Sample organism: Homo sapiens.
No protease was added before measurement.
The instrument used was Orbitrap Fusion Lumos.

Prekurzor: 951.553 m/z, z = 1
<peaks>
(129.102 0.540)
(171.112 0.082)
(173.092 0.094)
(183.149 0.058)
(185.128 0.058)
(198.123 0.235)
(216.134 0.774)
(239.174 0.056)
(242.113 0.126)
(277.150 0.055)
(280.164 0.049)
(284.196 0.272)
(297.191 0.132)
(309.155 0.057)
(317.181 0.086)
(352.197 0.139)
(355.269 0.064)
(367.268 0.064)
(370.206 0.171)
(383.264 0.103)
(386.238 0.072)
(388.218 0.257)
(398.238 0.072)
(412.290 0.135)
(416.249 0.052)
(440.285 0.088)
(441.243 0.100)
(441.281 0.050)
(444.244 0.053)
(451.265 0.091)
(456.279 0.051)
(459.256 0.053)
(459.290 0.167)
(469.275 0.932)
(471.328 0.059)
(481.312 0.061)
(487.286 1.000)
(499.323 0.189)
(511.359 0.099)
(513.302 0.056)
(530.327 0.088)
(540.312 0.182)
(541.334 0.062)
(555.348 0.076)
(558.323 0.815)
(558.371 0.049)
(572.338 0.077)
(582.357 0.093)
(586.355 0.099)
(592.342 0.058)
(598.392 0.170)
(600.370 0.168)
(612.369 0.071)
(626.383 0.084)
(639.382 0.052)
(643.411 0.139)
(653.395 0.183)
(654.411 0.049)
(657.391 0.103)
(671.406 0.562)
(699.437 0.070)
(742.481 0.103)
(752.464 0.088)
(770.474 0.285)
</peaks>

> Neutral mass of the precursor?
A neutral mass of 950.546 Da follows from (m/z − 1.00728) × 1.

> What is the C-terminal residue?
That is tyrosine (Y).

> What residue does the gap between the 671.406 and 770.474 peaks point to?
Here the gap is 99.068, a match for valine (V) with its residue mass of 99.068.

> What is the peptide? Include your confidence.
#1 ATSKVALVY, probability 0.99

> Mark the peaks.
171.112 is int. VA, 173.092 is b2, 185.128 is int. AL, 198.123 is int. SK-H2O, 216.134 is int. SK, 284.196 is int. VAL, 317.181 is int. TSK, 370.206 is b4-H2O, 383.264 is int. VALV, 386.238 is int. SKVA, 388.218 is b4, 412.290 is int. KVAL, 416.249 is int. TSKV, 459.290 is a5, 469.275 is b5-H2O, 487.286 is b5, 530.327 is a6, 540.312 is b6-H2O, 558.323 is b6, 643.411 is a7, 653.395 is b7-H2O, 671.406 is b7, 742.481 is a8, 752.464 is b8-H2O, 770.474 is b8

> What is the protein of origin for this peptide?
ATP synthase F(1) complex subunit beta, mitochondrial (ATP5F1B, P06576), residues 261 to 269.